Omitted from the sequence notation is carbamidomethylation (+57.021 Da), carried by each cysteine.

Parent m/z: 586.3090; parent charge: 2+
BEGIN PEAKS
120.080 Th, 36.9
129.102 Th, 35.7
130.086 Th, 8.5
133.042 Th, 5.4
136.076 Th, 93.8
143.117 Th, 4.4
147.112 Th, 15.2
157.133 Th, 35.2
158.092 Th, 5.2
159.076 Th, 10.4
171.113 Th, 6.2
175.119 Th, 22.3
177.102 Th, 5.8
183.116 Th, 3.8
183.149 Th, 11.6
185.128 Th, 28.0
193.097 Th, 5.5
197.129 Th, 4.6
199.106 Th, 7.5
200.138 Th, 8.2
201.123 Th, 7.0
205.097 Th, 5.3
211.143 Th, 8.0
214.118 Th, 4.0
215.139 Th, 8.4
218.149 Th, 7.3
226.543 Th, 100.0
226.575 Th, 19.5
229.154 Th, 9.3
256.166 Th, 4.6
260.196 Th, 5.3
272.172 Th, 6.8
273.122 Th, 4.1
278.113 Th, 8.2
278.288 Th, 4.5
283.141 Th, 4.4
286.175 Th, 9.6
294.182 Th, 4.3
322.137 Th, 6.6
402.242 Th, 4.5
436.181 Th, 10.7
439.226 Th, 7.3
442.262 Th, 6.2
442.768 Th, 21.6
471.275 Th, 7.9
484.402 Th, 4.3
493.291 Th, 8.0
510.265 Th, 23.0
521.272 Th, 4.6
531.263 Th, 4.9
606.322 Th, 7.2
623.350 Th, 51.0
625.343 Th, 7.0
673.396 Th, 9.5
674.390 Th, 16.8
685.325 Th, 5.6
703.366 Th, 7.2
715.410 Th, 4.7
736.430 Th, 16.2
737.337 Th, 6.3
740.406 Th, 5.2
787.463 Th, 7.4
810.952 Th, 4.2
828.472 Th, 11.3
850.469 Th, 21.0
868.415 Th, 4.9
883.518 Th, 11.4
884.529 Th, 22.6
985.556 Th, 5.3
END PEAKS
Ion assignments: y1 (175.119); y3 (439.226); y4 (510.265); y5 (623.350); y6 (736.430); y7 (850.469); b2 (159.076); b3 (322.137); b4 (436.181); y1-NH3 (158.092); y5-NH3 (606.322); b5-H2O (531.263); imm. Y (136.076)
Possible identities:
1. TGYNIIAYTR (very high, 99%)
Calculated monoisotopic mass: 1170.6033 Da; Cleavages seen: 7 of 9; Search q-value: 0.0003; Protein: Carboxypeptidase regulatory-like domain-containing protein (CBS1_04235, A0ABX5QRC4); Protein positions: 522-531; Organism: Fervidobacterium changbaicum; Order not fixed by the main ion series: T1-G2, Y8-T9

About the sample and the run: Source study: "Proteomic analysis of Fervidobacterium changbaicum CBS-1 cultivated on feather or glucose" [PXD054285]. This one is from Fervidobacterium changbaicum. Bead-beating protein extraction, short SDS-PAGE migration, single band excision, cysteine alkylation, trypsin digestion; Exploris 480 data-dependent acquisition, label-free spectral counting. Recorded for this sample: strain: CBS-1; genome: CP026721. Digested with trypsin. Spectra from Orbitrap Exploris 480.